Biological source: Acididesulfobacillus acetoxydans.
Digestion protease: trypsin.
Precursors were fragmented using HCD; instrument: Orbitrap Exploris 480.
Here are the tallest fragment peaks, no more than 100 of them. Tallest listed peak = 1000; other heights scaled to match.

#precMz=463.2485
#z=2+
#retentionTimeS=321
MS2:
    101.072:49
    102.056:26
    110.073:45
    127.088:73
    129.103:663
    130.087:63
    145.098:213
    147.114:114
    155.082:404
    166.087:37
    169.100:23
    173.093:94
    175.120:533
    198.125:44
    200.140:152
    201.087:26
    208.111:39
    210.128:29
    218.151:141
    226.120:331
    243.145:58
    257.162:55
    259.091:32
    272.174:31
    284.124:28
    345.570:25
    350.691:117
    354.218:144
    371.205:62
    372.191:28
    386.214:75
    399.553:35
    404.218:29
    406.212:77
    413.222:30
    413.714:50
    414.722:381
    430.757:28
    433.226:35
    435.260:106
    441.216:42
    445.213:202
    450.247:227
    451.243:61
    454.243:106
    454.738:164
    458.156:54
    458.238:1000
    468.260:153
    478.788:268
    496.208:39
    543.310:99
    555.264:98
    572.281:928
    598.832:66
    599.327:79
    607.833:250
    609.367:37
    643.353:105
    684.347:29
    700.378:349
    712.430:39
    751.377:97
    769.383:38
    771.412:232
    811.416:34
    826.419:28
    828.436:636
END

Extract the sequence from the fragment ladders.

The neutral mass is 924.482 Da for the 2+ precursor at m/z 463.2485.

y ions in order from the C-terminus, measured from water plus a proton (19.018):
y1 175.120: +156.102 = R
y ion 458.238: +283.118 = tentatively P + W, order unknown
y ion 572.281: +114.043 = N
y ion 700.378: +128.097 = K
y ion 771.412: +71.034 = A
y ion 828.436: +57.024 = G
How far from the last y ion to MH+? 97.05 = P

Beginning at a proton (1.007), read the b ions from the N-terminus:
b2 155.082: +154.075 = tentatively G + P, order unknown
b3 226.120: +71.038 = A
b4 354.218: +128.098 = K
b5 468.260: +114.042 = N
b ion 751.377: +283.117 = tentatively P + W, order unknown
From the final b ion to the whole peptide (MH+ minus water): 156.10 = R

Together the steps give PGAKN[gap 283.117]R, with each open stretch written as its mass.

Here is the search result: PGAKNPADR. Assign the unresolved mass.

PAD weighs 283.117, for the gap of 283.117.
The whole peptide comes to 924.478 Da, against 924.482 measured.

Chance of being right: 0.99
Fragment annotation: 175.120 = y1 | 458.238 = y4 | 572.281 = y5 | 700.378 = y6 | 350.691 = y6++ | 771.412 = y7 | 386.214 = y7++ | 828.436 = y8 | 414.722 = y8++ | 155.082 = b2 | 226.120 = b3 | 354.218 = b4 | 468.260 = b5 | 751.377 = b8 | 441.216 = y4-NH3 | 811.416 = y8-NH3 | 406.212 = y8-NH3++ | 208.111 = b3-H2O | 169.100 = b4-NH3++ | 450.247 = b5-H2O | 127.088 = a2 | 198.125 = a3 | 454.243 = p-H2O++ | 454.738 = p-NH3++ | 200.140 = AK internal | 243.145 = KN internal | 257.162 = GAK internal | 284.124 = PAD internal | 371.205 = GAKN internal